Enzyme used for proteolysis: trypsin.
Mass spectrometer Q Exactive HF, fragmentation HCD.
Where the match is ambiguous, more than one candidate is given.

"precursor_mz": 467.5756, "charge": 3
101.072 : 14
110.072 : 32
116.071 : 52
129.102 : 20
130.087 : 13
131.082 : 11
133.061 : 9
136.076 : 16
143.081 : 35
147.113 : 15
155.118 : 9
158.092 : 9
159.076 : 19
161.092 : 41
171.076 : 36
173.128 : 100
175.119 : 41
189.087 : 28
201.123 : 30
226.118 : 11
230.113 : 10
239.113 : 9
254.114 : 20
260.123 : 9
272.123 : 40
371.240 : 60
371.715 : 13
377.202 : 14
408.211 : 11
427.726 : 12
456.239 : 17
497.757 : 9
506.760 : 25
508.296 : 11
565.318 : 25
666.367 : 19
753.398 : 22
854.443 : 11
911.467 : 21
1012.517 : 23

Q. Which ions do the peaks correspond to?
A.
* 175.119 = y1 +R
* 371.240 = y3 +PV
* 508.296 = y4 +H
* 565.318 = y5 +G
* 666.367 = y6 +T
* 753.398 = y7 +S
* 377.202 = y7++
* 854.443 = y8 +T
* 427.726 = y8++
* 911.467 = y9 +G
* 456.239 = y9++
* 1012.517 = y10 +T
* 506.760 = y10++
* 189.087 = b2 +ST
* 158.092 = y1-NH3
* 497.757 = y10-H2O++
* 171.076 = b2-H2O
* 272.123 = b3-H2O
* 161.092 = a2
* 131.082 = internal TG-CO
* 159.076 = internal TG
* 173.128 = internal TV-CO
* 201.123 = internal TV
* 260.123 = internal TGT
* 110.072 = H immonium

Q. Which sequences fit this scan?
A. STTVTGTSTGHPVR (confident)

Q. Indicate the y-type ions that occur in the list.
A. y1, y3, y4, y5, y6, y7, y8, y9 and y10.

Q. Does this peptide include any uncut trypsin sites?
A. Missed cleavages: none.

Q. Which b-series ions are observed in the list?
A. b2.